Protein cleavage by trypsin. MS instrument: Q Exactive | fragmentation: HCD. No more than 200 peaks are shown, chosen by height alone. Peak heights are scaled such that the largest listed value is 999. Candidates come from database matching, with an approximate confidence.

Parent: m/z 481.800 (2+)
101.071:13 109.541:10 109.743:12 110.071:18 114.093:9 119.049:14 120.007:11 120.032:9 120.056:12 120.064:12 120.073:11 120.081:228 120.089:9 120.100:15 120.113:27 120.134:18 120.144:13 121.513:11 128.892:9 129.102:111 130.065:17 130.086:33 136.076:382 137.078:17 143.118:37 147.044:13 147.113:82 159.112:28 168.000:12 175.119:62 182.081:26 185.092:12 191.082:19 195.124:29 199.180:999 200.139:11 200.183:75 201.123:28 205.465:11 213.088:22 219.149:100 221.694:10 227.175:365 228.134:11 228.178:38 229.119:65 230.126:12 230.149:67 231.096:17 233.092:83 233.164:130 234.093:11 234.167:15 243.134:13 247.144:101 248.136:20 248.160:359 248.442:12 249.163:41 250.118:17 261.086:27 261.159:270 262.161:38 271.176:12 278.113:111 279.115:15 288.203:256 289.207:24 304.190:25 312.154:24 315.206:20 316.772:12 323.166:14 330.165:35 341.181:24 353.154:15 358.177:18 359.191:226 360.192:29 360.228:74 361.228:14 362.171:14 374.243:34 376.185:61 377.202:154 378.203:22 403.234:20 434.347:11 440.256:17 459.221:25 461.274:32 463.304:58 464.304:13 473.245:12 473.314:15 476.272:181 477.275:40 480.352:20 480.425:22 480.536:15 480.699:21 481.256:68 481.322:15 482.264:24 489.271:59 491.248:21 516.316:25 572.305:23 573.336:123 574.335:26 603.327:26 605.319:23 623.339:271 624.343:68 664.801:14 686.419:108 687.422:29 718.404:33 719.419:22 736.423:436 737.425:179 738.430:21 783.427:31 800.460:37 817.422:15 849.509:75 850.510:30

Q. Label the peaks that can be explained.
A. 147.113: y1 | 248.160: y2 | 377.202: y3 | 476.272: y4 | 623.339: y5 | 736.423: y6 | 849.509: y7 | 227.175: b2 | 129.102: y1-H2O | 130.086: y1-NH3 | 230.149: y2-H2O | 359.191: y3-H2O | 230.126: y4-NH3^2+ | 199.180: a2 | 201.123: internal VE-CO | 213.088: internal ET-H2O | 219.149: internal FV-CO | 229.119: internal VE | 231.096: internal ET | 233.164: internal IF-CO | 247.144: internal FV | 261.159: internal IF | 312.154: internal VET-H2O | 330.165: internal VET | 358.177: internal FVE-H2O | 360.228: internal IFV | 374.243: internal IIF | 376.185: internal FVE | 473.314: internal IIFV | 489.271: internal IFVE | 120.081: imm. F | 200.183: a2 M+1 | 228.178: b2 M+1 | 234.167: internal IF-CO M+1 | 249.163: y2 M+1 | 262.161: internal IF M+1 | 360.192: y3-H2O M+1 | 361.228: internal IFV M+1 | 378.203: y3 M+1 | 477.275: y4 M+1 | 624.343: y5 M+1 | 737.425: y6 M+1 | 738.430: y6 M+2 | 850.510: y7 M+1

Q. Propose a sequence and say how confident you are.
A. IIIFVETK
Posterior probability: 0.99

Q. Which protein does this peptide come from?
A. ATP-dependent RNA helicase p62 (Rm62, P19109), residues 533 to 540 (other genes whose proteins hold it: 1).